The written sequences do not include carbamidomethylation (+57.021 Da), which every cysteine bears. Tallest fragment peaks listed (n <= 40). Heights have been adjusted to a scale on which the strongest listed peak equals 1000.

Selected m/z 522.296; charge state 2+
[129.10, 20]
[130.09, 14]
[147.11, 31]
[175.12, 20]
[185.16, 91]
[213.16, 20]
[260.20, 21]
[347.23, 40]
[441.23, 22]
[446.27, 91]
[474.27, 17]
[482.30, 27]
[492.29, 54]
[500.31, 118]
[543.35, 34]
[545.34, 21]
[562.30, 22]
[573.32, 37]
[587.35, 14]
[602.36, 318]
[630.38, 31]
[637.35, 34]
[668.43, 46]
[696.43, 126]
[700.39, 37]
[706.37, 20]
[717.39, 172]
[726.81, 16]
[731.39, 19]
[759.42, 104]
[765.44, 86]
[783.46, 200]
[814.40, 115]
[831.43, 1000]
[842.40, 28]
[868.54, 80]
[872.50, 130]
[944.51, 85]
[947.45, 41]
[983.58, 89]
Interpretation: VINDGVSIAR
Match probability: 0.99
Modifications: none
Calculated monoisotopic mass: 1042.5771 Da
Explained intensity: 55%
Measured neutral mass: 1042.577 Da
Order not shown by the fragments: S7-A9
Identified fragments:
[129.10, 20] "?"
[130.09, 14] "?"
[147.11, 31] "?"
[175.12, 20] "y(1)+"
[185.16, 91] "a(2)+"
[213.16, 20] "b(2)+"
[260.20, 21] "?"
[347.23, 40] "?"
[441.23, 22] "?"
[446.27, 91] "y(4)+"
[474.27, 17] "?"
[482.30, 27] "?"
[492.29, 54] "?"
[500.31, 118] "?"
[543.35, 34] "?"
[545.34, 21] "y(5)+"
[562.30, 22] "?"
[573.32, 37] "?"
[587.35, 14] "?"
[602.36, 318] "y(6)+"
[630.38, 31] "?"
[637.35, 34] "?"
[668.43, 46] "?"
[696.43, 126] "?"
[700.39, 37] "?"
[706.37, 20] "?"
[717.39, 172] "y(7)+"
[726.81, 16] "?"
[731.39, 19] "?"
[759.42, 104] "?"
[765.44, 86] "?"
[783.46, 200] "?"
[814.40, 115] "y(8)-NH3+"
[831.43, 1000] "y(8)+"
[842.40, 28] "?"
[868.54, 80] "?"
[872.50, 130] "?"
[944.51, 85] "y(9)+"
[947.45, 41] "?"
[983.58, 89] "?"

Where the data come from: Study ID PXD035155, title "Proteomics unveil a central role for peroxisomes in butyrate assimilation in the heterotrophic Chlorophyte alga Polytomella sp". Species of origin: Polytomella sp. SAG 198.80. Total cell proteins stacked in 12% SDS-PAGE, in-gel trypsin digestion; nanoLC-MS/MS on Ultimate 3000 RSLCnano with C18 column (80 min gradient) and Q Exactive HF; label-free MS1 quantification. Sample conditions: strain: SAG 198.80; material: cells; medium: HAP medium with acetate (1 gC/L); time: exponential growth phase. Cleaved with trypsin. The instrument used was Q Exactive HF.